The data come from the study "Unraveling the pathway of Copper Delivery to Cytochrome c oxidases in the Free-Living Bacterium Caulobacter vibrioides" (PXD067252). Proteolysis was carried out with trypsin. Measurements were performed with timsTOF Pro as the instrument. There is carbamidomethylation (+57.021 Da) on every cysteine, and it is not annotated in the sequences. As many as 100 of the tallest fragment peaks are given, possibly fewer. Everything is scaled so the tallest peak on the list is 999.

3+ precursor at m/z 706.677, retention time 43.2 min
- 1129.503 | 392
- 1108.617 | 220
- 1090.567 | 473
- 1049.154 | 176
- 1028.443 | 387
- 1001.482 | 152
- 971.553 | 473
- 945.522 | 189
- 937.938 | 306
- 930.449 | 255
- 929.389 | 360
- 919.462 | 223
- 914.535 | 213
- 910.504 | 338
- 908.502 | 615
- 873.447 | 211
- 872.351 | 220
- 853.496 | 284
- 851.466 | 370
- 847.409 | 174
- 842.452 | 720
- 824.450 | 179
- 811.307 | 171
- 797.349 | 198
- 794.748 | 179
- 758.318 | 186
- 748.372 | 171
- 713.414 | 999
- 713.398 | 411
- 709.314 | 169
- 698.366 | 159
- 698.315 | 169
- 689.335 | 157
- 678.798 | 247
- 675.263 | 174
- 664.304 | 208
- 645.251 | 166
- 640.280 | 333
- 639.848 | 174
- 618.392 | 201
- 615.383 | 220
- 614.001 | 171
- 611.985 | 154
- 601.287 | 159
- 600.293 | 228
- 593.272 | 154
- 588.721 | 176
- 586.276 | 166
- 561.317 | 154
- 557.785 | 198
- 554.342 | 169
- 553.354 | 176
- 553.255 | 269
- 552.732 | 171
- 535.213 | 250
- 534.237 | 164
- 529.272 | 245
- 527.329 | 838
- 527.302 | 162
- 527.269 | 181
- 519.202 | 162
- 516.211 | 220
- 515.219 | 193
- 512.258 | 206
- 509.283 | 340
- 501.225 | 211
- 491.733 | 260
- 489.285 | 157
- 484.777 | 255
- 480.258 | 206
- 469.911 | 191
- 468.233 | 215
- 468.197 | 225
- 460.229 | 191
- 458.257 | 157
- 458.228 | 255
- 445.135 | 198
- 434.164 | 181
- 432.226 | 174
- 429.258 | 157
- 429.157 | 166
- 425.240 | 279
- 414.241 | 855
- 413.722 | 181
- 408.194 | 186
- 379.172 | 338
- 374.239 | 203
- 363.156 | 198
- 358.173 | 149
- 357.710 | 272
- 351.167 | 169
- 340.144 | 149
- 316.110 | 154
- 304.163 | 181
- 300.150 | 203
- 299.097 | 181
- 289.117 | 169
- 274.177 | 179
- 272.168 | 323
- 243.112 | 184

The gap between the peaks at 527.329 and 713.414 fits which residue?
The gap equals 186.085 and corresponds to tryptophan (W), which has a residue mass of 186.079.

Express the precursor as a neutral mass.
The m/z less the proton mass (1.00728), all multiplied by 3, is 2117.009 Da.

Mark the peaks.
- 272.17: y2 +PR
- 414.24: y4 +AA
- 527.33: y5 +L
- 713.41: y6 +W
- 842.45: y7 +E
- 1090.57: y9 +TF
- 300.15: b3 +EVA
- 872.35: b8
- 929.39: b9 +G
- 1028.44: b10 +V
- 1129.50: b11 +T
- 824.45: y7-H2O

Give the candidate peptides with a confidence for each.
EVANAEEEGVTFEWLAAPR (confident)

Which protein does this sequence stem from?
Glutamate synthase (NADPH) small chain GltD (gltD, A0A0H3CCY2), residues 333 to 351.

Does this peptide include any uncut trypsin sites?
No missed sites.